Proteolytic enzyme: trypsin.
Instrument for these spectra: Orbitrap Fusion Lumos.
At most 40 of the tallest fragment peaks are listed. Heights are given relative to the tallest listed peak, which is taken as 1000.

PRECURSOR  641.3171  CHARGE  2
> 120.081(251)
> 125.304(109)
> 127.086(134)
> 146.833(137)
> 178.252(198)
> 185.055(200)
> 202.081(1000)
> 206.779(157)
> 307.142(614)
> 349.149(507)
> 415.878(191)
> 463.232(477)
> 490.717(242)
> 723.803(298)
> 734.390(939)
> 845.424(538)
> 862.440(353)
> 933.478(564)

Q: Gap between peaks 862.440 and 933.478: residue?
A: Measured gap 71.038 versus residue mass 71.037: a match to alanine (A).

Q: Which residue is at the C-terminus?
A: That is lysine (K).

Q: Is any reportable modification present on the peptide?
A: Yes, the following: carbamidomethylation on C11.

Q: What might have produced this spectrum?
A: SNFAQGTIGVC[Carbamidomethyl]K
Chance of being right: 99%
Alternative assignments: none in contention

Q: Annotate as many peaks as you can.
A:
120.081,imm(F)
185.055,b2-NH3+
202.081,b2+
307.142,y2+
349.149,b3+
463.232,y4+
734.390,y7+
862.440,y8+
933.478,y9+

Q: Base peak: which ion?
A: The peak at m/z 202.081 is the ion b2+, which here means the first 2 residues (SN), charge 1+.

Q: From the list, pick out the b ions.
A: b2 and b3.

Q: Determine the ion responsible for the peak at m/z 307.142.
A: The signal at m/z 307.142 corresponds to y2+, namely the last 2 residues (CK), charge 1+.